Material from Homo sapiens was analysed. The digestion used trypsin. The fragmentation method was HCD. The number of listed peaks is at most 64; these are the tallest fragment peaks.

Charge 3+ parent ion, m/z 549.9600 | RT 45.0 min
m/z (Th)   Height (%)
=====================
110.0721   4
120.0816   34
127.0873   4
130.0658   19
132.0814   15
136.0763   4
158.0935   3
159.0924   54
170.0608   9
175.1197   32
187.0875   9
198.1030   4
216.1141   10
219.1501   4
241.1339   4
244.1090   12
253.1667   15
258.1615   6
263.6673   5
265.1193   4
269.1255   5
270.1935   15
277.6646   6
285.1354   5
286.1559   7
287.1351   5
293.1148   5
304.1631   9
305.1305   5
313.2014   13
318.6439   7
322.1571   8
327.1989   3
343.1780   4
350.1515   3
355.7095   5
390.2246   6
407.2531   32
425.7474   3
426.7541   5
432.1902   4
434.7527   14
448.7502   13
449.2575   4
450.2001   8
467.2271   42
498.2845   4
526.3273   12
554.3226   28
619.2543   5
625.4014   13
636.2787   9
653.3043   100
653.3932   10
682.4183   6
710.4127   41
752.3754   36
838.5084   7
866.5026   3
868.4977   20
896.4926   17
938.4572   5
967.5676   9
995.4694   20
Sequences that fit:
1. LRHFVGWVWYER [near certain]
Molecular formula: C81H110N22O16; Calculated mass: 1646.8470 Da; Bond coverage: 10 of 11; Neutral mass: 1646.858 Da; Residues the ladder does not order: L1-R2
Peak assignments: 110.0721 is H immonium; 120.0816 is F immonium; 127.0873 is b2-17^2; 136.0763 is Y immonium; 158.0935 is y1-17; 159.0924 is W immonium; 175.1197 is y1; 216.1141 is internal GW-28; 244.1090 is internal GW; 253.1667 is b2-17; 265.1193 is internal YE-28; 270.1935 is b2; 277.6646 is b4^2; 285.1354 is internal HF; 286.1559 is y2-18; 287.1351 is y2-17; 293.1148 is internal YE; 304.1631 is y2; 318.6439 is y4-17^2; 322.1571 is internal WY-28; 327.1989 is b5^2; 343.1780 is internal VGW; 350.1515 is internal WY; 355.7095 is b6^2; 390.2246 is b3-17; 407.2531 is b3; 448.7502 is b7^2; 450.2001 is y3-17; 467.2271 is y3; 498.2845 is b8^2; 526.3273 is a4; 554.3226 is b4; 636.2787 is y4-17; 653.3043 is y4; 653.3932 is b5; 682.4183 is a6; 710.4127 is b6; 752.3754 is y5; 868.4977 is a7; 896.4926 is b7; 938.4572 is y6; 995.4694 is y7